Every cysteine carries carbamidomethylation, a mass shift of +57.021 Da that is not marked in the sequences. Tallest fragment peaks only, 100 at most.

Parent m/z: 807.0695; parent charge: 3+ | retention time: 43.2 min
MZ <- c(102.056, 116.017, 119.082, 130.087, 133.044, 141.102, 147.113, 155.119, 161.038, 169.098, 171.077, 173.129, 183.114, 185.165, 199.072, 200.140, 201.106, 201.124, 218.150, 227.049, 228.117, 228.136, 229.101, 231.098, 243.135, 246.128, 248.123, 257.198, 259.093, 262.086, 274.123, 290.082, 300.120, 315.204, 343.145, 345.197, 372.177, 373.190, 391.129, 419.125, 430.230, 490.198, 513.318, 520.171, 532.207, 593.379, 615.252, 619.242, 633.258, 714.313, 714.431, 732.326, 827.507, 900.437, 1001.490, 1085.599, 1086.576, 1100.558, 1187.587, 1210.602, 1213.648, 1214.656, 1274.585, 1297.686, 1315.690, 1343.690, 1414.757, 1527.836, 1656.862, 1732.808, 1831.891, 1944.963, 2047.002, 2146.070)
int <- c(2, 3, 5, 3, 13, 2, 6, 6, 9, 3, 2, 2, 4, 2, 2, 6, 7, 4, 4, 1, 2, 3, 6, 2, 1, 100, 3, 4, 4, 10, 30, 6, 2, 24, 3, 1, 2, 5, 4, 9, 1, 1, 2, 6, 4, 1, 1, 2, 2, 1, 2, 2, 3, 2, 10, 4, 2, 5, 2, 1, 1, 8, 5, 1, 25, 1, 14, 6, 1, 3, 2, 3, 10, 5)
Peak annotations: y1 +K at 147.113; y2 +A at 218.150; y3 +P at 315.204; y4 +D at 430.230; y6 +RK at 714.431; y7 +I at 827.507; y9 +EE at 1085.599; y11 +TE at 1315.690; y12 +V at 1414.757; y13 +L at 1527.836; y17 at 2047.002; y18 +V at 2146.070; b2 +CI at 274.123; b3 +V at 373.190; y1-NH3 at 130.087; y2-H2O at 200.140; y2-NH3 at 201.124; y11-H2O at 1297.686; a1 at 133.044; a2 at 246.128; a3 at 345.197; internal PA-CO at 141.102; internal PA at 169.098; internal TE at 231.098; internal EL at 243.135; internal EE at 259.093; internal TC at 262.086; internal CE at 290.082; internal EEL at 372.177; internal TCE at 391.129; internal CEE at 419.125; internal VTCE at 490.198; internal IRKD at 513.318; internal TCEE at 520.171; internal CEEL at 532.207; imm(E) at 102.056
Candidate: CIVTCEELVTEEEIRKDPAK
How sure: 0.99
Mods: only the fixed ones
Formula: C101H171N27O37S2
Share of listed intensity explained: 73%
Bonds covered: 12 of 19
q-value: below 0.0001
From protein: Glutaconate CoA-transferase subunit A (HMPREF9195_01431, A0AA87NU66)
Measured neutral mass: 2418.187 Da
Stretches of unproven order: C1-I2, T4-E7, T10-E11, R15-K16

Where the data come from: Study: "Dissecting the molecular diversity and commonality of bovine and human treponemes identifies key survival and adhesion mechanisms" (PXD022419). Conditions of this sample: material: cell pellet. Protein digestion was performed with trypsin. The instrument used was Q Exactive.